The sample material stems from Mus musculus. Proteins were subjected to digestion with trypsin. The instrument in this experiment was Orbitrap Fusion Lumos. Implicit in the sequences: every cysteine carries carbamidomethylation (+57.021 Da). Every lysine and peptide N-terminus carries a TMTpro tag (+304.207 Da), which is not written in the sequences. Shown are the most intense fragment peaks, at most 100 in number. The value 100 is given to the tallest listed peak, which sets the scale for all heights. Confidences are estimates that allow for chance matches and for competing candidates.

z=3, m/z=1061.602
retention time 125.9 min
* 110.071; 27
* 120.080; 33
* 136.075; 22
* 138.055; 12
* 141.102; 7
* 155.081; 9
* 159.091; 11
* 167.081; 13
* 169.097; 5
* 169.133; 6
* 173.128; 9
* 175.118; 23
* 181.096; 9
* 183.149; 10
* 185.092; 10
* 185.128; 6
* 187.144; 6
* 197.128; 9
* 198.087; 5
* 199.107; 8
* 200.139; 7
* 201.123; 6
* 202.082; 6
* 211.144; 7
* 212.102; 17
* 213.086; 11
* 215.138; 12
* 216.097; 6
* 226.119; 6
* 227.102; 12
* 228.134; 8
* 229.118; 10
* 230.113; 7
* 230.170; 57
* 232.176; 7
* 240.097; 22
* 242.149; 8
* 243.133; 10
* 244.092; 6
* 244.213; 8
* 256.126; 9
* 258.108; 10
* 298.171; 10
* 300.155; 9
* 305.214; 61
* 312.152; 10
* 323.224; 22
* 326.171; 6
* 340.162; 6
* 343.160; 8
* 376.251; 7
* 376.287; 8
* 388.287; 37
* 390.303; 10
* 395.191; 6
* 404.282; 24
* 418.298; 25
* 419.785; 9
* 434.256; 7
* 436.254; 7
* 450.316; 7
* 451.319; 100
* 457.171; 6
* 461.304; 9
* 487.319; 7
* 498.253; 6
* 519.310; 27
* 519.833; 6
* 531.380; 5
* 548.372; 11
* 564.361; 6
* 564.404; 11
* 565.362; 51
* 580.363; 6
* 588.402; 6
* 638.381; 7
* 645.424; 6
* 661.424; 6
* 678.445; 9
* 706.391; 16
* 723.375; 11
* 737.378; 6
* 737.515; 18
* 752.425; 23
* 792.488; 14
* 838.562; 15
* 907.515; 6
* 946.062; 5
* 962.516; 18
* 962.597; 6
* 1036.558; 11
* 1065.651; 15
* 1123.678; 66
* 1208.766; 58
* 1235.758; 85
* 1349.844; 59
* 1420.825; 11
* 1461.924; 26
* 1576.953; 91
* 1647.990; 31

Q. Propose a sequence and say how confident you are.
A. KTPMGIILDALEQQEDNINK [0.99]

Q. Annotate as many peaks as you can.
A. {"y1": 451.319, "y2": 565.362, "y3": 678.445, "y4": 792.488, "y5": 907.515, "y6": 1036.558, "b1": 737.515, "b2": 838.562, "b2++": 419.785, "b5": 1123.678, "b7": 1349.844, "b12++": 946.062, "y3-NH3": 661.424, "int. LDA": 300.155, "int. DNI": 343.160, "intact tag": 305.214}

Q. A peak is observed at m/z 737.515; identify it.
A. m/z 737.515 corresponds to b1, i.e. the first residue (K), charge 1+.

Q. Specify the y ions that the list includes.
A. y1, y2, y3, y4, y5 and y6.

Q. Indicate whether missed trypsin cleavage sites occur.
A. The peptide has 1, after K1.

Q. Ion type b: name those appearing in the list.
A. b1, b2, b5, b7 and b12.